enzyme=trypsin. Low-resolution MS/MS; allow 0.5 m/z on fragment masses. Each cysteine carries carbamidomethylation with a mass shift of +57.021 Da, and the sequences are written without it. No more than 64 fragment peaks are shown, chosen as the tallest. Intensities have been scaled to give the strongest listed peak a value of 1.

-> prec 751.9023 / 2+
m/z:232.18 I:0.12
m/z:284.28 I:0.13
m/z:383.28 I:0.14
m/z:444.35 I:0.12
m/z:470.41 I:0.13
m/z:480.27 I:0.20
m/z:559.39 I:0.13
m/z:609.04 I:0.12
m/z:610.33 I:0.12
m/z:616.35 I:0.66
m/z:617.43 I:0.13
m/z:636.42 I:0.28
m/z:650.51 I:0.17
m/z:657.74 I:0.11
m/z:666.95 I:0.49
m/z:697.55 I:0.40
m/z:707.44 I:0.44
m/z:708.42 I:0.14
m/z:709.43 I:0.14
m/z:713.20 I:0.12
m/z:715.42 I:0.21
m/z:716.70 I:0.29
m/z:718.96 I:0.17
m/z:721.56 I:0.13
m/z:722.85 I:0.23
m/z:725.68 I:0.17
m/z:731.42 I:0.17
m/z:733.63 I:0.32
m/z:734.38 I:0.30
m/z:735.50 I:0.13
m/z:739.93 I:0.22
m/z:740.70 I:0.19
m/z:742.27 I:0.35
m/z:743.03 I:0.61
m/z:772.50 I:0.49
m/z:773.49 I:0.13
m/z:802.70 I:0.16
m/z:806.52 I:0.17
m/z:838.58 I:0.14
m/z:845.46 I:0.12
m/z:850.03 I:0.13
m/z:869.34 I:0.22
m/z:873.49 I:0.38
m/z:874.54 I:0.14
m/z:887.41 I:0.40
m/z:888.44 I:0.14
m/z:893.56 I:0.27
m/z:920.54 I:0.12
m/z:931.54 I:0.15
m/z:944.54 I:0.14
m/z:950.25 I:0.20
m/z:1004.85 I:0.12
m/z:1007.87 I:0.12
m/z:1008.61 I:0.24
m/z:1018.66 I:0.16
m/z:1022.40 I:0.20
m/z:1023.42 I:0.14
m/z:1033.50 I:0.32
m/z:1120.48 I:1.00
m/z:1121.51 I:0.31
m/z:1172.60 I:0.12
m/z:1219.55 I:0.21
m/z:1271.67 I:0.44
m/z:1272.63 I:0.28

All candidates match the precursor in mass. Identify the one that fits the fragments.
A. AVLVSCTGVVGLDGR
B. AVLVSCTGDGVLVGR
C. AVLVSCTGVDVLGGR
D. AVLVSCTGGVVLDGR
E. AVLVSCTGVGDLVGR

Best fit: E

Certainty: confident
Fragment matches: {"y2": 232.18, "b3": 284.28, "b4": 383.28, "y4": 444.35, "b5": 470.41, "y5": 559.39, "y12^2+": 610.33, "y6": 616.35, "y6 13C": 617.43, "y13^2+": 666.95, "y7": 715.42, "b7": 731.42, "precursor-18^2+": 743.03, "y8": 772.50, "y8 13C": 773.49, "y9": 873.49, "y9 13C": 874.54, "b9": 887.41, "b9 13C": 888.44, "b10": 944.54, "y10": 1033.50, "y11": 1120.48, "y11 13C": 1121.51, "b12": 1172.60, "y12": 1219.55, "b13": 1271.67, "b13 13C": 1272.63}